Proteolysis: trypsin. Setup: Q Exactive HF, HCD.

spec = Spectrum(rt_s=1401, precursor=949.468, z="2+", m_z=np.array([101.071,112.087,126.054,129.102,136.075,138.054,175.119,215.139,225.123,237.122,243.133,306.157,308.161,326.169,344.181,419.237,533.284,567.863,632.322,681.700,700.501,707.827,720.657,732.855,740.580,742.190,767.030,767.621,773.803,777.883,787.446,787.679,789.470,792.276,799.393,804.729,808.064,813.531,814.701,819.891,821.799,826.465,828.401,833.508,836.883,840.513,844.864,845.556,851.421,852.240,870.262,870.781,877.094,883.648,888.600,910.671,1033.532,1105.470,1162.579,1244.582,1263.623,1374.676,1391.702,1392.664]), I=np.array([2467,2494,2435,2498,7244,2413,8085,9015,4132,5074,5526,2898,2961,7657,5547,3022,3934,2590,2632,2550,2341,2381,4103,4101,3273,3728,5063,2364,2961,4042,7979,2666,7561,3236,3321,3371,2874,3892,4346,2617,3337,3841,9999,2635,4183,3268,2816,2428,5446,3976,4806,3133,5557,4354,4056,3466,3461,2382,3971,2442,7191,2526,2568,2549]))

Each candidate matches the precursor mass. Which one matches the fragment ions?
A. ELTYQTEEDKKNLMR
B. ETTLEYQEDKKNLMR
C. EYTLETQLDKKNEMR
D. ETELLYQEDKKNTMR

A: ELTYQTEEDKKNLMR.

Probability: 99%
Peak labels:
| m/z | ion |
|---|---|
| 828.401 | y13++ |
| 215.139 | a2 |
| 175.119 | y1 |
| 326.169 | b3-H2O |
| 789.470 | y6 |
| 136.075 | imm. Y |
| 1263.623 | y10 |
| 344.181 | b3 |
| 243.133 | b2 |
| 225.123 | b2-H2O |
| 777.883 | y12++ |
| 1162.579 | y9 |
| 533.284 | y4 |
| 1033.532 | y8 |
| 419.237 | y3 |
| 306.157 | y2 |
| 632.322 | y10++ |
| 819.891 | y13-NH3++ |
| 1391.702 | y11 |
| 1374.676 | y11-NH3 |
| 112.087 | imm. R-NH3 |
| 101.071 | imm. Q |